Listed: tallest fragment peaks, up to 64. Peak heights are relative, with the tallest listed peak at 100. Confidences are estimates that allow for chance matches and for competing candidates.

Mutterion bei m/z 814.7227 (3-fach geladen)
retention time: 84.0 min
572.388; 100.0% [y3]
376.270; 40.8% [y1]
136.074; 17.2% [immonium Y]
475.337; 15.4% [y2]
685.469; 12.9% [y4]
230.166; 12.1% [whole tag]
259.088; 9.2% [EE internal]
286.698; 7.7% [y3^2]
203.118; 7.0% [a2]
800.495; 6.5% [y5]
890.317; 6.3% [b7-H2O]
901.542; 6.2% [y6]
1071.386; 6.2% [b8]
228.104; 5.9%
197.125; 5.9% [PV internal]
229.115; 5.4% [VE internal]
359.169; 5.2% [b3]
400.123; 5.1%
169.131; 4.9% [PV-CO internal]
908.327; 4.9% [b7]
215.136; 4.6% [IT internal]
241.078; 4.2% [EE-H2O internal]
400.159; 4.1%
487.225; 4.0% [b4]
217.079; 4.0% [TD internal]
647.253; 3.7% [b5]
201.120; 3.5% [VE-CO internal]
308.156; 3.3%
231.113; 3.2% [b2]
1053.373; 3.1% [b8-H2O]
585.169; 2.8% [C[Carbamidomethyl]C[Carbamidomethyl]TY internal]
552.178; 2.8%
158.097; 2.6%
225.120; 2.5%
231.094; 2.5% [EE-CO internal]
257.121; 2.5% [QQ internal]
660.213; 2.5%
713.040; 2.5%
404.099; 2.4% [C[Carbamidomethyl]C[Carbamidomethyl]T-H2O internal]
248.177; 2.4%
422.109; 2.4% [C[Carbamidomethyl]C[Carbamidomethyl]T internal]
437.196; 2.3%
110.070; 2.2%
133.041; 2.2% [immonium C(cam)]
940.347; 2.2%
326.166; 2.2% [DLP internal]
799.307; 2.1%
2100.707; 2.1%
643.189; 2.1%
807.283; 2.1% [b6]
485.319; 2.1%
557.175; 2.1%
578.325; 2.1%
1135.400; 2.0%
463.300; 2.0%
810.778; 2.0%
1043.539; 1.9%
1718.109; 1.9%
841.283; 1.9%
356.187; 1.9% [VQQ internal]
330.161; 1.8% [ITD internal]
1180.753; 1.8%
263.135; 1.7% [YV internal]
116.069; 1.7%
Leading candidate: MVQQC[Carbamidomethyl]C[Carbamidomethyl]TYVEEITDLPVK[TMT6plex]
Est. probability: 0.99
Elemental formula: C102[13C]4H173N24[15N]O34S3
Monoisotopic mass: 2441.1843 Da
Intensity explained: 83%
Protein: 26S proteasome non-ATPase regulatory subunit 12 (Psmd12, Q9D8W5)
Position in protein: 104-121
Taxon: Mus musculus

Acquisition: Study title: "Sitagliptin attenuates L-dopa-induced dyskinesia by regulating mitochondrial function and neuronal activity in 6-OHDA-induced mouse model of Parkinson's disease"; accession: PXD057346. Sample from Mus musculus. Sample conditions: run type: fraction series; material: striatum; mixed conditions: vehicle + L-dopa and sitagliptin + L-dopa; fraction: fraction 07. Proteolysis was carried out with trypsin. The spectra come from Orbitrap Exploris 240, and fragmentation was by HCD.